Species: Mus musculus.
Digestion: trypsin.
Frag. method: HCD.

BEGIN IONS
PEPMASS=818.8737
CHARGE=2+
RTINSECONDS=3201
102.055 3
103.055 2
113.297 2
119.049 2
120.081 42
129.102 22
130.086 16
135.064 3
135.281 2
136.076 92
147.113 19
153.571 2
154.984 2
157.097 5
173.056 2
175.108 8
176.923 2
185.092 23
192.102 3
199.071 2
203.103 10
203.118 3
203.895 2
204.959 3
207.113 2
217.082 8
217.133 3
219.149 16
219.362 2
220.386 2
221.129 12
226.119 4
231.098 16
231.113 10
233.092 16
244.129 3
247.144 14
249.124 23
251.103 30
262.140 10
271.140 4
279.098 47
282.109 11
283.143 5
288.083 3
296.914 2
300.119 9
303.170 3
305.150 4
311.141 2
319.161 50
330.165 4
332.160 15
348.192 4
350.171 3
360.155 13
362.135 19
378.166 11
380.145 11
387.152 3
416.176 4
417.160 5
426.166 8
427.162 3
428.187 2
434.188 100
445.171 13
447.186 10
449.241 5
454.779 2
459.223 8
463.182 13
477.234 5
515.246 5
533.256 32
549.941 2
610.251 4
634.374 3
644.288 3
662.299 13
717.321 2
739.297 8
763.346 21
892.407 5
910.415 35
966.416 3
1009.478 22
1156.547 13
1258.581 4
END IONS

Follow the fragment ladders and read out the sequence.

The precursor ion at m/z 818.8737 carries charge 2+, so its neutral mass is 1635.733 Da.

Beginning at water plus a proton (19.018), read the y ions from the C-terminus:
y1 147.113: +128.095 = K
y2 262.140: +115.027 = D
y3 319.161: +57.021 = G
y4 434.188: +115.027 = a gap consistent with D
y5 533.256: +99.068 = V
y6 662.299: +129.043 = E
y7 763.346: +101.047 = T
y8 910.415: +147.069 = F
y9 1009.478: +99.063 = V
y10 1156.547: +147.069 = F
Final y -> MH+: 480.19 = a stretch that the mass alone does not identify

Beginning at a proton (1.007), read the b ions from the N-terminus:
b2 279.098: +278.091 = tentatively D + Y, or F + M, or M + M(+15.99), order unknown
b3 380.145: +101.047 = T

Between the cleavages of b 380.145 and y 1156.547, by the precursor mass: 101.06 = T

That gives [278.091 Da]TTFVFTEV[115.027 Da]GDK; these steps do not settle the rest.

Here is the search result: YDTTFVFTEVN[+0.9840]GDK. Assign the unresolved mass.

278.091 = YD (calculated 278.090)
115.027 = N[+0.9840] (calculated 115.027)
Peptide mass: 1635.730 Da (calculated).

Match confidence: secure, 99%
Marked peaks: 102.055 Imm-E, 120.081 Imm-F, 129.102 y1-H2O, 130.086 y1-NH3, 136.076 Imm-Y, 147.113 y1, 173.056 N[+0.9840]G internal, 175.108 TT-CO internal, 185.092 TT-H2O internal, 199.071 DT-H2O internal, 203.103 TT internal, 217.082 DT internal, 219.149 FV-CO internal, 221.129 TF-CO internal, 231.098 TE internal, 231.113 TF-H2O internal, 244.129 y2-H2O, 247.144 FV internal, 249.124 TF internal, 251.103 a2, 262.140 y2, 279.098 b2, 288.083 N[+0.9840]GD internal, 319.161 y3, 330.165 TEV internal, 332.160 TTF-H2O internal, 348.192 TFV internal, 350.171 TTF internal, 360.155 FTE-H2O internal, 362.135 b3-H2O, 378.166 FTE internal, 380.145 b3, 387.152 VN[+0.9840]GD internal, 416.176 y4-H2O, 417.160 y4-NH3, 434.188 y4, 449.241 TTFV internal, 463.182 b4-H2O, 477.234 VFTE internal, 515.246 y5-H2O, 533.256 y5, 610.251 b5-H2O, 644.288 y6-H2O, 662.299 y6, 763.346 y7, 892.407 y8-H2O, 910.415 y8, 1009.478 y9, 1156.547 y10